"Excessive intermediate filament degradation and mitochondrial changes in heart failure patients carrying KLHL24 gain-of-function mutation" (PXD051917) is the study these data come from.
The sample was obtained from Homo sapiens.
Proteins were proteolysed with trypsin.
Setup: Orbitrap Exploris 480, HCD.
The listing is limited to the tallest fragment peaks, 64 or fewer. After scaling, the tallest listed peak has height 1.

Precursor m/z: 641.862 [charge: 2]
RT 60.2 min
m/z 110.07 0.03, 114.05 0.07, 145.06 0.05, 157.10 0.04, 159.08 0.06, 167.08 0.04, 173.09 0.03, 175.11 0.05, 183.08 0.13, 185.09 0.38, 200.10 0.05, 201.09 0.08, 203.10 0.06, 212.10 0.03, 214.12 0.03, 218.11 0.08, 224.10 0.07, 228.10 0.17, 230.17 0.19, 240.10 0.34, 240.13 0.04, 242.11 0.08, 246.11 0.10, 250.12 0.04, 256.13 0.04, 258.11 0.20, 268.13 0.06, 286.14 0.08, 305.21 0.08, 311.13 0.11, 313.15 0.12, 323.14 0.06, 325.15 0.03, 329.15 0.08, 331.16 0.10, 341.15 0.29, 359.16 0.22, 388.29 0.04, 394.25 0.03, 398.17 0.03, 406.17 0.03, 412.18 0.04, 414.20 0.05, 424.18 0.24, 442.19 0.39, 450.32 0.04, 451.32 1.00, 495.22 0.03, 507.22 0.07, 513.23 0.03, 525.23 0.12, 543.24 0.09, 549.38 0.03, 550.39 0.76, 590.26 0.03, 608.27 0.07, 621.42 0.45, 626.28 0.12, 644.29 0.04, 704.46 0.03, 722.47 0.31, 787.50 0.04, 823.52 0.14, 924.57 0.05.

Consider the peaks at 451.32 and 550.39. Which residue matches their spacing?
The observed gap, 99.07, agrees with the residue mass of valine (V), 99.07.

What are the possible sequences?
#1 [Acetyl]-ASGTTTTAVK[TMTpro], 0.99

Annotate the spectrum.
451.32 is y1 +K[TMTpro], 550.39 is y2 +V, 621.42 is y3 +A, 722.47 is y4 +T, 823.52 is y5 +T, 924.57 is y6 +T, 114.05 is b1 +[Acetyl]-A, 201.09 is b2 +S, 258.11 is b3 +G, 359.16 is b4 +T, 704.46 is y4-H2O, 183.08 is b2-H2O, 240.10 is b3-H2O, 341.15 is b4-H2O, 442.19 is b5-H2O, 543.24 is b6-H2O, 644.29 is b7-H2O, 173.09 is a2, 331.16 is a4, 145.06 is internal-SG, 159.08 is internal-GT, 175.11 is internal-TT-CO, 185.09 is internal-TT-H2O, 203.10 is internal-TT, 228.10 is internal-SGT-H2O, 246.11 is internal-SGT, 305.21 is cleaved tag

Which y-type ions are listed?
y1, y2, y3, y4, y5 and y6.

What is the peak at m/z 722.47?
m/z 722.47 is labelled y4, which refers to the last 4 residues (TAVK), charge 1+.

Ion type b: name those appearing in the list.
b1, b2, b3 and b4.

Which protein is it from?
S-methyl-5'-thioadenosine phosphorylase (MTAP, Q13126), residues 2 to 11.